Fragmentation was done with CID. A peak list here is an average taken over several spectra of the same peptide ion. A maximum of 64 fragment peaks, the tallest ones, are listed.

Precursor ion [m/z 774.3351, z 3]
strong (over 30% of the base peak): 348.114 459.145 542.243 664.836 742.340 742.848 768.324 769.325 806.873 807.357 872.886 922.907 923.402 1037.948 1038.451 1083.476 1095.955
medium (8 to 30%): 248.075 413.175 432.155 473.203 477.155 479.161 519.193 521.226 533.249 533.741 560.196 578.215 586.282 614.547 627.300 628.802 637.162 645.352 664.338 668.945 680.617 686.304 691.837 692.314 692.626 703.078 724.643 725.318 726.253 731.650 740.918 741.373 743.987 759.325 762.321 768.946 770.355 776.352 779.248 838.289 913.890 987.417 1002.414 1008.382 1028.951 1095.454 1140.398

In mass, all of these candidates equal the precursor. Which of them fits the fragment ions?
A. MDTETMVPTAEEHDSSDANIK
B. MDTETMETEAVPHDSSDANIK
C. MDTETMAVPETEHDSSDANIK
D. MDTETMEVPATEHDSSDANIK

Option B.

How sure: 0.99
Marked peaks:
- 348.114: b3
- 459.145: b4-H2O
- 477.155: b4
- 533.249: y10-H2O²⁺
- 533.741: y10-NH3²⁺
- 542.243: y10²⁺
- 560.196: b5-H2O
- 578.215: b5
- 627.300: y12²⁺
- 691.837: y13²⁺
- 742.340: y14²⁺
- 742.848: y14²⁺ M+1
- 768.324: precursor-H2O³⁺
- 806.873: y15²⁺
- 838.289: b7
- 913.890: y17-H2O²⁺
- 922.907: y17²⁺
- 923.402: y17²⁺ M+1
- 987.417: y18²⁺
- 1028.951: y19-H2O²⁺
- 1037.948: y19²⁺
- 1038.451: y19²⁺ M+1
- 1083.476: y10
- 1095.454: y20²⁺
- 1095.955: y20²⁺ M+1